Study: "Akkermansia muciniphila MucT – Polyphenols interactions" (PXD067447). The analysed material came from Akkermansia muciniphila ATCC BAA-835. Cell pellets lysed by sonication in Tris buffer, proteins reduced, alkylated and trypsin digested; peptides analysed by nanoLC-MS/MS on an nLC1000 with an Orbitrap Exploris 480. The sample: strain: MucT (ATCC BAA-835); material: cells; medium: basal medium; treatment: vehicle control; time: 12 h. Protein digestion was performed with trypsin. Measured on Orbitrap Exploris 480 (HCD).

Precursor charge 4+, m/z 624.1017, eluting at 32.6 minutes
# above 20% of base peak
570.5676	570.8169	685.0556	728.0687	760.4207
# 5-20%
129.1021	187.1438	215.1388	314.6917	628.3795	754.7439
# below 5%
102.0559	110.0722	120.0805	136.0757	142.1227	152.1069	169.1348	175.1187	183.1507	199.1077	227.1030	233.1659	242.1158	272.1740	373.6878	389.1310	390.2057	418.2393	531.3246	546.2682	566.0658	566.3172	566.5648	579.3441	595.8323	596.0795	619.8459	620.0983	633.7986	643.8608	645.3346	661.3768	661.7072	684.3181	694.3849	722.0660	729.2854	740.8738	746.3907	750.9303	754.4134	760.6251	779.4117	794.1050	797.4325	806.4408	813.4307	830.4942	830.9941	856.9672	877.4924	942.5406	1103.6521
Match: LTPEAIRPDITEAISRAKENIR (0.99)
Formula: C107H185N33O35
Monoisotopic mass: 2492.3711 Da
Precursor mass error: +2.6 ppm
Share of listed intensity explained: 74%
Source protein: oligopeptidase A (Amuc_2167, B2UPU6)
Position in protein: 17-38
Observed mass: 2492.378 Da
Fragment matches:
* 760.4207 = y20^3+
* 570.8169 = y20^4+ iso1
* 570.5676 = y20^4+
* 728.0687 = y19^3+
* 685.0556 = y18^3+
* 187.1438 = a2
* 215.1388 = b2
* 199.1077 = internal-TP
* 750.9303 = y13^2+
* 579.3441 = y10^2+
* 794.1050 = y21^3+
* 227.1030 = internal-PE
* 661.7072 = y17^3+ iso1
* 175.1187 = y1
* 643.8608 = y11^2+
* 619.8459 = p-NH3^4+
* 856.9672 = y15^2+
* 694.3849 = y12^2+
* 620.0983 = p-NH3^4+ iso1
* 661.3768 = y17^3+
* 102.0559 = imm(E)
* 596.0795 = y21^4+ iso1
* 595.8323 = y21^4+